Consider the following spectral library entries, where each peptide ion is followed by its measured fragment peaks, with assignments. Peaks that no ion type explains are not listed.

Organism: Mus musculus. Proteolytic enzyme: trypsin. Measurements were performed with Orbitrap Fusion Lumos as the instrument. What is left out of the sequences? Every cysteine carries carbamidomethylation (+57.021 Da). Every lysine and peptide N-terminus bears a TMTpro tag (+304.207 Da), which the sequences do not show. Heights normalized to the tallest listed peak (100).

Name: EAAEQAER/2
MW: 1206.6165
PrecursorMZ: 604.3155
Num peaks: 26
112.087 8 imm. R-NH3
158.092 17 y(1)-NH3
175.119 100 y(1)
272.124 9 int AAE
287.135 10 y(2)-NH3
304.161 6 y(2)
305.214 8 tag ion
311.135 10 int AEQ-H2O
329.145 12 int AEQ
358.172 11 y(3)-NH3
375.198 10 y(3)
400.182 9 int AAEQ
406.262 7 a(1)
434.256 26 b(1)
485.247 11 y(4)-H2O
486.230 11 y(4)-NH3
503.257 51 y(4)
505.294 29 b(2)
576.331 40 b(3)
632.299 6 y(5)
677.378 7 a(4)
703.336 9 y(6)
705.373 41 b(4)
774.373 61 y(7)
833.431 18 b(5)
904.467 7 b(6)
P(correct): 0.99

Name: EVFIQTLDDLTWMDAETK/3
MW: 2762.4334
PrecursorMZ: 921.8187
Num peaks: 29
120.080 16 imm. F
159.091 35 imm. W
187.143 8 int TL-CO
197.128 11 int TL-H2O
201.123 6 int LD-CO
215.138 7 int TL
229.117 6 int LD
260.138 6 int TW-CO
288.134 6 int TW
305.214 23 tag ion
344.144 6 int LDD
434.255 27 b(1)
445.192 9 int TLDD
451.319 65 y(1)
533.324 31 b(2)
552.367 49 y(2)
680.395 100 b(3)
752.445 19 y(4)
765.481 8 a(4)
793.477 70 b(4)
867.473 28 y(5)
998.514 17 y(6)
1004.572 32 b(6)-H2O
1022.582 31 b(6)
1184.592 10 y(7)
1347.711 8 b(9)-H2O
1365.720 16 b(9)
1561.837 6 b(11)-H2O
1747.923 10 b(12)-H2O
P(correct): 0.98

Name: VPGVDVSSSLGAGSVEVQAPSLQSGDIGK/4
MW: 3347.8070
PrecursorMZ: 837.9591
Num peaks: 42
167.081 6 int PS-H2O
185.091 5 int PS
187.107 6 int VS
201.123 5 int SL
211.107 4 int VE-H2O
228.134 4 int VQ
229.118 6 int VE
280.165 6 int PSL-H2O
298.173 7 int PSL
305.214 12 tag ion
329.181 4 int SLQ
339.165 7 int EVQ-H2O
357.176 6 int EVQ
369.176 23 int PGVD
376.287 12 a(1)
404.282 100 b(1)
426.234 10 int PSLQ
451.319 30 y(1)
508.340 79 y(2)
513.265 4 int PSLQS
558.356 16 b(3)
621.424 21 y(3)
657.425 23 b(4)
688.888 3 y(11)++
736.451 7 y(4)
772.451 100 b(5)
793.472 15 y(5)
871.519 50 b(6)
880.504 25 y(6)
940.540 9 b(7)-H2O
958.551 39 b(7)
991.538 7 y(7)-NH3
1008.563 6 y(7)
1027.571 10 b(8)-H2O
1045.581 6 b(8)
1114.603 17 b(9)-H2O
1132.609 4 b(9)
1227.691 4 b(10)-H2O
1245.699 5 b(10)
1305.729 30 y(10)
1373.751 5 b(12)
1376.766 8 y(11)
P(correct): 0.99